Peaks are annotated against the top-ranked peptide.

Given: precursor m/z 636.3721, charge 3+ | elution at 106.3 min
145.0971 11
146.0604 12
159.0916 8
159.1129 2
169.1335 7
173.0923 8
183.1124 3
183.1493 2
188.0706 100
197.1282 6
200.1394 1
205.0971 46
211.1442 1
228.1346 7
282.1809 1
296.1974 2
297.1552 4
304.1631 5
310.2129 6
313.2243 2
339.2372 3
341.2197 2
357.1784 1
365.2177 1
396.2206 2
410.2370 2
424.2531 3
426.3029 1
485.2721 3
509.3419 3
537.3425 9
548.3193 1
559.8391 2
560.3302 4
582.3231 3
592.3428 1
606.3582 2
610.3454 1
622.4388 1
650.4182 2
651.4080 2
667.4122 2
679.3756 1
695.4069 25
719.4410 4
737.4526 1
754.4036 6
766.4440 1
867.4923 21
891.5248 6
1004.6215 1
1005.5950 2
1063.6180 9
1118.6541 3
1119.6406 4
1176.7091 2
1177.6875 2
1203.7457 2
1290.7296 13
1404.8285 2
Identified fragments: y(1) +W 205.0971, y(2) +V 304.1631, b(2) +TA 173.0923, b(7) 754.4036, b(8) +I 867.4923, b(10) +PV 1063.6180, b(11) +L 1176.7091, b(13) +GG 1290.7296, b(4)-H2O 365.2177, a(2) 145.0971, internal LGG 228.1346, internal APL 282.1809, internal IPV 310.2129, internal PLK 339.2372, internal LGGL 341.2197, internal ENI 357.1784, internal NIPV 424.2531, internal LKEN 485.2721, internal PVLGGL 537.3425, internal PLKEN 582.3231, internal PLKENI 695.4069, W immonium 159.0916
Assignment: TAPLKENIPVLGGLLSVW
Reliability: very likely
Alternative assignments: none
Modifications: none
Matched intensity: 49%
Cleavages seen: 8 of 17
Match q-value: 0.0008
From protein: Glucose-6-phosphate isomerase (SMACR_00816, A0A8S9A3C7)
Location: 321-338
Species: Sordaria macrospora
Stretches of unproven order: T1-A2, P3-N7, P9-V10, L14-S16

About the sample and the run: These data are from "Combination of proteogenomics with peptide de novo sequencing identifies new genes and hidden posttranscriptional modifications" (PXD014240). Taxon: Sordaria macrospora. Sample details: strain: R19027 (wild type); genotype: wild type; genome: PRJNA391581; material: mycelium; time: 7 days; medium: BMM liquid medium; method: trypsin digestion, pH 8. The proteins were cleaved with trypsin.